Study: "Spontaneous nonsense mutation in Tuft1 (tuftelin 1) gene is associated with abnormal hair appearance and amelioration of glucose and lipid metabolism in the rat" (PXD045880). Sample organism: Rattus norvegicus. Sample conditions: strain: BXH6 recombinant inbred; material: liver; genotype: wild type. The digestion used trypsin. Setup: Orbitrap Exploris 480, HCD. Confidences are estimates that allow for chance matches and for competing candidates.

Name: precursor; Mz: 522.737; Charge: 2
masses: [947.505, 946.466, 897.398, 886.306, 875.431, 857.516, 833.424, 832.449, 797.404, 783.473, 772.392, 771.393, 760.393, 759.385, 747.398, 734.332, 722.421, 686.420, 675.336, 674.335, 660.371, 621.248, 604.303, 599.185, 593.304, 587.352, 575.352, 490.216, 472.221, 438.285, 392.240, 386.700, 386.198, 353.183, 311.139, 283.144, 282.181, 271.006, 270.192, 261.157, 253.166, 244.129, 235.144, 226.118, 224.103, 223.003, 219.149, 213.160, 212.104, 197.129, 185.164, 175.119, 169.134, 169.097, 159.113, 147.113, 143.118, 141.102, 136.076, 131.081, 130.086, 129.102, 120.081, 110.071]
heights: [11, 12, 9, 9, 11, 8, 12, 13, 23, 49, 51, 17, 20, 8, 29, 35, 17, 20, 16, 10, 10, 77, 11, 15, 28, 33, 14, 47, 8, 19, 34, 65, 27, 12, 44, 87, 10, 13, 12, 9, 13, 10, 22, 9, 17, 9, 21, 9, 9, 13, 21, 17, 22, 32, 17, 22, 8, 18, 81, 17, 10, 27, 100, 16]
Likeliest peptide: FYLPNC[Methylthio]NK (confidence 0.99)
Modified residues: methylthio (MMTS) blocking on C6 | Chemical formula: C47H69N11O12S2 | Calculated mass: 1043.4569 Da | Matched intensity: 34% | Bond coverage: 5 of 7 | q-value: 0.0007
Ions assigned: y1 at 147.113, y2 at 261.157, y5 at 621.248, y6 at 734.332, y7 at 897.398, b2 at 311.139, y1-H2O at 129.102, y1-NH3 at 130.086, y2-NH3 at 244.129, a2 at 283.144, immonium F at 120.081, immonium Y at 136.076